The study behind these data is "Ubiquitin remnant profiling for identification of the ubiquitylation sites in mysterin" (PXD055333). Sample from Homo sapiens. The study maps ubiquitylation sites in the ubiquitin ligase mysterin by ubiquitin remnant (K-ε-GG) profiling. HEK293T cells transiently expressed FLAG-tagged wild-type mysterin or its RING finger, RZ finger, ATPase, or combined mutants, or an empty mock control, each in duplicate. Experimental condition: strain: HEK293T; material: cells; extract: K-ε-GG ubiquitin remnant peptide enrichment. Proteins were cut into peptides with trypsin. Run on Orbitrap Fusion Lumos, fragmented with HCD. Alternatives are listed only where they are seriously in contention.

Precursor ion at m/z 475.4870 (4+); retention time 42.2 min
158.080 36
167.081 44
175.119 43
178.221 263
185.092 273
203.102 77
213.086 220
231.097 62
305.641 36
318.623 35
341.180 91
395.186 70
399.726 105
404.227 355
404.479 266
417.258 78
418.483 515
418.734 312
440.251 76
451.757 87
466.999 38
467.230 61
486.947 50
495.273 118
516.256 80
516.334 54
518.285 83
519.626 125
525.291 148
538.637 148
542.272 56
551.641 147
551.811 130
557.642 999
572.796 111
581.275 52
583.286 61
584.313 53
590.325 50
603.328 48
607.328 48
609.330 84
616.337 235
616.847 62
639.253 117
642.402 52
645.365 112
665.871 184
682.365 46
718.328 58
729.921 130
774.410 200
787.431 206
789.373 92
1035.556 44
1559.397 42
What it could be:
1. QFHNEVLK(+114.04)AHNEYR, probability 0.90
PTMs: a diglycine remnant of ubiquitin on K8 | Molecular formula: C83H123N27O25 | Calculated monoisotopic mass: 1897.9183 Da | Error: +0.3 ppm | Intensity explained: 9% | Order not shown by the fragments: Q1-V6, E12-Y13
Marked peaks: 639.253 b5-NH3 | 572.796 y8^2 | 789.373 y6 | 516.256 y7^2 | 395.186 y6^2 | 467.230 y3 | 718.328 y5 | 581.275 y4 | 175.119 y1